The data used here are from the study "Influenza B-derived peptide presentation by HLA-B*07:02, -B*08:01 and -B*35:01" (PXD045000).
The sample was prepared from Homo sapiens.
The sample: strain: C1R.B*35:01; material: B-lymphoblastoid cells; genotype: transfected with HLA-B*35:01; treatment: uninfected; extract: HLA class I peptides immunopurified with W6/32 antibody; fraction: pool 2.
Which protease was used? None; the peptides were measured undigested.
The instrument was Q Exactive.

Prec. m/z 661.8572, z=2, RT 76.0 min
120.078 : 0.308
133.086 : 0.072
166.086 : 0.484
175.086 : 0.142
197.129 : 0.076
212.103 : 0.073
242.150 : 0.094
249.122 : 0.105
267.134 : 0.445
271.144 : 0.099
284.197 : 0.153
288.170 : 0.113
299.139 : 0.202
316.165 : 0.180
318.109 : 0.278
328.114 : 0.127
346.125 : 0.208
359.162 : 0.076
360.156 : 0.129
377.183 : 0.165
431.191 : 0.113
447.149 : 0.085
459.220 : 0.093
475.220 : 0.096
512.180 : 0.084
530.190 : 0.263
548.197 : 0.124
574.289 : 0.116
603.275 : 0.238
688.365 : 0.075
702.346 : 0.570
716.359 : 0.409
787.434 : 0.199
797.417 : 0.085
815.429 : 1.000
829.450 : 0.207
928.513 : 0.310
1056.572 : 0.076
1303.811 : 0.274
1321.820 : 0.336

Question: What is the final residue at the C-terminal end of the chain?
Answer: F (phenylalanine).

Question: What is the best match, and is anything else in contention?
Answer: VPFTEQIIQTF - very high, 99%

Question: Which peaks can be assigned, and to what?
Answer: y1 (166.086); b2 (197.129); int. QI (242.150); y2-H2O (249.122); y2 (267.134); y3-H2O (377.183); int. PFTE (475.220); b5 (574.289); int. PFTEQ (603.275); b6 (702.346); int. PFTEQI (716.359); a7 (787.434); b7-H2O (797.417); b7 (815.429); b8 (928.513); b9 (1056.572)

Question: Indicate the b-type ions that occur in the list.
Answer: b2, b5, b6, b7, b8 and b9.